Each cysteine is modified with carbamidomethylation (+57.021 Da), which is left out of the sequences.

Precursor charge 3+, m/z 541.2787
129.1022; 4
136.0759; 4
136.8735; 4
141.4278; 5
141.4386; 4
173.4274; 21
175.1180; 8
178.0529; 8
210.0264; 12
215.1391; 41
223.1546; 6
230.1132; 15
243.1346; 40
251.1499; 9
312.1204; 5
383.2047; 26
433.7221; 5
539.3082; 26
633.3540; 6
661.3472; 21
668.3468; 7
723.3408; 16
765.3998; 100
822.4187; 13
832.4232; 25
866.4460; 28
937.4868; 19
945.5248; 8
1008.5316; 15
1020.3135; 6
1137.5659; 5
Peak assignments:
* 175.1180 = y1
* 539.3082 = y5
* 668.3468 = y6
* 765.3998 = y7
* 383.2047 = y7²⁺
* 866.4460 = y8
* 433.7221 = y8²⁺
* 937.4868 = y9
* 1008.5316 = y10
* 1137.5659 = y11
* 243.1346 = b2
* 215.1391 = a2
Shortlist:
  LELEEAATPEGHAVR (0.99)
Precursor mass error: +2.2 ppm
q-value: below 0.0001
Organism: Homo sapiens
Measured neutral mass: 1620.814 Da
Residues the ladder does not order: L1-E2, L3-E4, G11-V14

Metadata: Taxonomy: Homo sapiens. Sample conditions: strain: HepG2; material: cell lysate; extract: anti-Flag pull-down; time: 24 h after adenovirus. Peptides were generated by digestion with trypsin. Mass spectrometer Orbitrap Fusion, fragmentation HCD.